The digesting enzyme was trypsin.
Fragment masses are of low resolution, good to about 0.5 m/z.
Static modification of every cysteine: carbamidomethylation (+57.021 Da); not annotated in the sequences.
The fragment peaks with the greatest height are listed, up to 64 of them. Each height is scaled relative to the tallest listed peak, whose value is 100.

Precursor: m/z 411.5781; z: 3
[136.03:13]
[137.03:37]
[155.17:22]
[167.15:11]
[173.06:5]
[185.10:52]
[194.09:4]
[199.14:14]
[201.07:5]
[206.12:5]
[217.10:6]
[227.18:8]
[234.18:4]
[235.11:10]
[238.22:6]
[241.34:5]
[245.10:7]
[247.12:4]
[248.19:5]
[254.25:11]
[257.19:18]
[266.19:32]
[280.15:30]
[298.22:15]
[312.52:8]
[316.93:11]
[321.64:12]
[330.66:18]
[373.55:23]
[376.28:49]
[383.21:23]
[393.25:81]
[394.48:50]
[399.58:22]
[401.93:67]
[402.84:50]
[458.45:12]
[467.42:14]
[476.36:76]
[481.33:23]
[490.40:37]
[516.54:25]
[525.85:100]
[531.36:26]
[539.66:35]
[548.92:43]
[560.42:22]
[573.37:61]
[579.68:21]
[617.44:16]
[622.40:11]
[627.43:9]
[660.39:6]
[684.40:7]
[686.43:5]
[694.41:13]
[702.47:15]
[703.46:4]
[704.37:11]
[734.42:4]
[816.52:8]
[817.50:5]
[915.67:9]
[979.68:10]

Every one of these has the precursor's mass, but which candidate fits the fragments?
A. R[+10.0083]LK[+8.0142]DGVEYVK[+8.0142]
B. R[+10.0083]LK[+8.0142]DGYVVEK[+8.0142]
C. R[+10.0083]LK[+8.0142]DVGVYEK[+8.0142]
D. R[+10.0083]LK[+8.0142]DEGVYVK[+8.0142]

Choice D, R[+10.0083]LK[+8.0142]DEGVYVK[+8.0142].

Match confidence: 99%
Interpreted peaks: 136.03: immonium Y | 155.17: y_1 | 254.25: y_2 | 266.19: b_4(2+) | 280.15: b_2 | 330.66: b_5(2+) | 481.33: b_8-H2O(2+) | 490.40: b_8(2+) | 531.36: b_4 | 539.66: b_9(2+) | 573.37: y_5 | 660.39: b_5 | 684.40: y_6-H2O | 702.47: y_6 | 703.46: y_6 iso1 | 816.52: b_7 | 979.68: b_8